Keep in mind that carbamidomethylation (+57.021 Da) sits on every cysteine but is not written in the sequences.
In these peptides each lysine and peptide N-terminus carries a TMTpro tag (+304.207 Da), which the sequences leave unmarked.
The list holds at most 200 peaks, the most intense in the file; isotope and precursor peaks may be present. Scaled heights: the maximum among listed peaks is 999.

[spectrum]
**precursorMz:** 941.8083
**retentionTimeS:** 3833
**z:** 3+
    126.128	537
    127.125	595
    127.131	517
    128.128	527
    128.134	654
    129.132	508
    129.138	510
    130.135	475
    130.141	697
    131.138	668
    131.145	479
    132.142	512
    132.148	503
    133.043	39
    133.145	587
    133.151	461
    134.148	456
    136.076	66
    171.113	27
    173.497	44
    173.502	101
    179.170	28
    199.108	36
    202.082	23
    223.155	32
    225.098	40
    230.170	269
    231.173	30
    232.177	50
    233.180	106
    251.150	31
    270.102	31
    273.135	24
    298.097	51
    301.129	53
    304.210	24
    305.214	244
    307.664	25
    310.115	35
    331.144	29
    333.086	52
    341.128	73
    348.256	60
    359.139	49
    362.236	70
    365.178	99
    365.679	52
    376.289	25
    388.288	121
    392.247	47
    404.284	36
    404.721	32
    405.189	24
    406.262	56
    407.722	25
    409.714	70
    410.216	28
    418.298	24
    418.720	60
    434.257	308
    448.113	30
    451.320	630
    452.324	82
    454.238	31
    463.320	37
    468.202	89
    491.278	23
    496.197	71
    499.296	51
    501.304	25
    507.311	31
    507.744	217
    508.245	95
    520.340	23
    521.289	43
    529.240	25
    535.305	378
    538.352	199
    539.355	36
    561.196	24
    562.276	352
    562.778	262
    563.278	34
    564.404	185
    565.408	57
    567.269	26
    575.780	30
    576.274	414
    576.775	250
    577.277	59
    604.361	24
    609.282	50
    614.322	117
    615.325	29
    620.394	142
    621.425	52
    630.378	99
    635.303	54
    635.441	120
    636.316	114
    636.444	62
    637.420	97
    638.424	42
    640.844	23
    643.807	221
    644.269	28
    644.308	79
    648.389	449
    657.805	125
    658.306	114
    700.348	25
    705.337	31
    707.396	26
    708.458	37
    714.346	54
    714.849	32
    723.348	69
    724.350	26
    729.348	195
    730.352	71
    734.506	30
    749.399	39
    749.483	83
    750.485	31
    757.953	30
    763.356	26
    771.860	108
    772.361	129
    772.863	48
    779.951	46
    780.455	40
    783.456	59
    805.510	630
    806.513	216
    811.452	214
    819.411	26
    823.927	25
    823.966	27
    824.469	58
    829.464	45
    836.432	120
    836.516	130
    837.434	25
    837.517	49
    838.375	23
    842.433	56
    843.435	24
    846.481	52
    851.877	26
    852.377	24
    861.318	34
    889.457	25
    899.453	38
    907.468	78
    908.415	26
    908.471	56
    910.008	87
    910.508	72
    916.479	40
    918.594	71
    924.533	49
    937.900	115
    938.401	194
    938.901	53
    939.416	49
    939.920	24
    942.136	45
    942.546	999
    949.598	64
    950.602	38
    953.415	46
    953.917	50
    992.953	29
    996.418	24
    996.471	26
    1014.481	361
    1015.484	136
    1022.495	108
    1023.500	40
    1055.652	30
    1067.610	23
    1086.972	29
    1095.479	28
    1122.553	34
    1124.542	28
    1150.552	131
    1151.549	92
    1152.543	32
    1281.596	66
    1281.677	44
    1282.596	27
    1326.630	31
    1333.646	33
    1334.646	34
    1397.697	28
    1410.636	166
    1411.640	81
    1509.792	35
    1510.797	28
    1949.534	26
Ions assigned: 451.320 is y1; 538.352 is y2; 637.420 is y3; 708.458 is y4; 805.510 is y5; 918.594 is y6; 1055.652 is y7; 707.396 is y10^2; 392.247 is b1; 521.289 is b2; 636.316 is b3; 723.348 is b4; 836.432 is b5; 907.468 is b6; 1022.495 is b7; 1150.552 is b8; 1281.596 is b9; 1410.636 is b10; 953.415 is b14^2; 520.340 is y2-H2O; 620.394 is y3-NH3; 705.337 is b4-H2O; 889.457 is b6-H2O; 1122.553 is a8; 341.128 is PTC-H2O internal; 359.139 is PTC internal; 496.197 is PTCH internal; 609.282 is PTCHL internal; 133.043 is immonium C(cam); 305.214 is intact tag; 126.128 is reporter ion; 127.125 is reporter ion; 127.131 is reporter ion; 128.128 is reporter ion; 128.134 is reporter ion; 129.132 is reporter ion; 129.138 is reporter ion; 130.135 is reporter ion; 130.141 is reporter ion; 131.138 is reporter ion; 131.145 is reporter ion; 132.142 is reporter ion; 132.148 is reporter ion; 133.145 is reporter ion; 133.151 is reporter ion; 134.148 is reporter ion; 452.324 is y1+i; 539.355 is y2+i; 638.424 is y3+i; 724.350 is b4+i; 806.513 is y5+i; 837.434 is b5+i; 908.471 is b6+i; 953.917 is b14^2+i; 1023.500 is b7+i; 1151.549 is b8+i; 1152.543 is b8+2i; 1282.596 is b9+i; 1411.640 is b10+i
Best hit: SEDSLADQMEPTCHLPAVSK (very high)
PTMs: only the fixed ones; Chemical formula: C107[13C]14H197N27[15N]4O41S2; Calculated mass: 2822.4076 Da; Precursor error: -1.6 ppm; Intensity explained: 53%; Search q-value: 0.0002; Neutral mass: 2822.403 Da; Residues the ladder does not order: P11-C13

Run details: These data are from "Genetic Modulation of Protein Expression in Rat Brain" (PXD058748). Sample origin: Rattus norvegicus. Experimental condition: material: whole brain. The digestion used trypsin. Acquired on Orbitrap Fusion with HCD.